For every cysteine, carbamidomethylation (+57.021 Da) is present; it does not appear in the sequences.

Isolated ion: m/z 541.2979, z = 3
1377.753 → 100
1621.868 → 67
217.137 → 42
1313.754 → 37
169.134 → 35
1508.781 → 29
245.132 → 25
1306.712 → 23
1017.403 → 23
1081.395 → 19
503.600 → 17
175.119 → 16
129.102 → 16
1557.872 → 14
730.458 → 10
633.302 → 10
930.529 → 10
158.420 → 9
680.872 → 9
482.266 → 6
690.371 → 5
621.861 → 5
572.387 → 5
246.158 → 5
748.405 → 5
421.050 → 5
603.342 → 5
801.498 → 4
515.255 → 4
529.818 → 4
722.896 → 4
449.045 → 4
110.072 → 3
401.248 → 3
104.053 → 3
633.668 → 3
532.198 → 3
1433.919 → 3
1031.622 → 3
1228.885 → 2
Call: LMATM[Oxidation]KEASAGKLVR
Posterior probability: 99%
Modified residues: oxidation on M5
Chemical formula: C68H124N20O21S2
Intensity explained: 69%
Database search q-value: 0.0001
From protein: Large ribosomal subunit protein uL10 (rplJ, P0A7J5)
Position in protein: 139-153
Observed mass: 1620.872 Da
Order not shown by the fragments: S9-A10, G11-V14
Labelled peaks:
y13+: 1377.753
precursor+: 1621.868
a2+: 217.137
y13-CH4SO+: 1313.754
y14+: 1508.781
b2+: 245.132
y12+: 1306.712
y14+++: 503.600
y1+: 175.119
y7+: 730.458
y9+: 930.529
y13-NH3++: 680.872
y5+: 572.387
y11++: 603.342
y8+: 801.498
y10++: 529.818
y8++: 401.248
immonium M: 104.053

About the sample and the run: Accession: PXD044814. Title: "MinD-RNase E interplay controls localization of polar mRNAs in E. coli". Derived from Escherichia coli. Proteolytic enzyme: trypsin. The peptides were measured on Q Exactive Plus. Where isotope peaks gave a fragment's charge, it was converted to its singly charged m/z.